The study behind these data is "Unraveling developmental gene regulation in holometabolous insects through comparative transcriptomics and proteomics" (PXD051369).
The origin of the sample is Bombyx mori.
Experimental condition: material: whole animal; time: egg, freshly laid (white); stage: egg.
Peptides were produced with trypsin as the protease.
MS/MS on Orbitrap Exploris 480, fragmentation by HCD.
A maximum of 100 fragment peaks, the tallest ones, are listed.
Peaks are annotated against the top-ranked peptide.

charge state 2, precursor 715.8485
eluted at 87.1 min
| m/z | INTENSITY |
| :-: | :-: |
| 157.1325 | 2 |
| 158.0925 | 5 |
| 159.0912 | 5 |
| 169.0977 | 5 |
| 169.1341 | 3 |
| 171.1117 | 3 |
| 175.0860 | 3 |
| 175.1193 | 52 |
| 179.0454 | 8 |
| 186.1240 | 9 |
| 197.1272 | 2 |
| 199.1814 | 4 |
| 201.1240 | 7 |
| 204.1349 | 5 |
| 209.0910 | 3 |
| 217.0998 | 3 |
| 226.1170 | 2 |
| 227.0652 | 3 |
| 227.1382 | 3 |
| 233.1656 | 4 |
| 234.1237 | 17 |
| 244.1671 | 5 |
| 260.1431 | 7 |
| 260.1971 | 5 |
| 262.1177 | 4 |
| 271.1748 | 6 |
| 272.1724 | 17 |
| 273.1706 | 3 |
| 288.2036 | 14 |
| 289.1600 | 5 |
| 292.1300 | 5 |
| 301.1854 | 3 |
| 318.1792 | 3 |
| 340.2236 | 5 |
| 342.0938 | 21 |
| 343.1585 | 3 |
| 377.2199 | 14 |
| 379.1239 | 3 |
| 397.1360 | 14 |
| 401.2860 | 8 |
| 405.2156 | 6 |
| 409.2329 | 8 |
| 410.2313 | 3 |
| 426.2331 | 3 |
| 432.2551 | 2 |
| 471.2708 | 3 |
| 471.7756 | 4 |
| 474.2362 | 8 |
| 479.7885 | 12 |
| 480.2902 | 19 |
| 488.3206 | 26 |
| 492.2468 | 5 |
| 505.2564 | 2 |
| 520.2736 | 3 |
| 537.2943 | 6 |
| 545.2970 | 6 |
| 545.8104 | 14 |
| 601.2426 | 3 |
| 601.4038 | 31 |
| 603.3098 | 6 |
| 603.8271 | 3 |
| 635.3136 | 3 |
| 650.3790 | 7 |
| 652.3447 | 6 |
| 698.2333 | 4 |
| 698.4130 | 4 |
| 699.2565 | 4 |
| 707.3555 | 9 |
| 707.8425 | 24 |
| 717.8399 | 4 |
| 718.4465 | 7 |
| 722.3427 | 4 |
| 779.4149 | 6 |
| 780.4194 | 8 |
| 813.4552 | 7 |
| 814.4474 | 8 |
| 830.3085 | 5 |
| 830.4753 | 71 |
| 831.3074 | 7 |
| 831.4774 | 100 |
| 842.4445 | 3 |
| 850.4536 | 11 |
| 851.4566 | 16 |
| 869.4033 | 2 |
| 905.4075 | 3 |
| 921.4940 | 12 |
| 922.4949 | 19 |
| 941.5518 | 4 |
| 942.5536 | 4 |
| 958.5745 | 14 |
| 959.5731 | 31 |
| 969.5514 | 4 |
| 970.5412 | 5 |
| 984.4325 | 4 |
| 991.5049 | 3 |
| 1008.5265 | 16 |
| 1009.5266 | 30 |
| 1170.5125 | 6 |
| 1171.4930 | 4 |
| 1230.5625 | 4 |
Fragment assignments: 175.1193 (y1 +R), 288.2036 (y2 +L), 401.2860 (y3 +L), 488.3206 (y4 +S), 601.4038 (y5 +L), 830.4753 (y7 +ND), 958.5745 (y8 +K), 479.7885 (y8++), 227.0652 (b2 +[-17.0265]-QD), 342.0938 (b3 +D), 158.0925 (y1-NH3), 271.1748 (y2-NH3), 813.4552 (y7-NH3), 941.5518 (y8-NH3), 471.2708 (y8-NH3++), 942.5536 (y8-NH3 isotope)
Match: [-17.0265]-QDDMKNDLSLLR
Estimated confidence: high, 99%
Runners-up: none close
Molecular formula: C59H99N17O22S
Explained intensity: 30%
Cleavages seen: 9 of 11
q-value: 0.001
Measured neutral mass: 1429.682 Da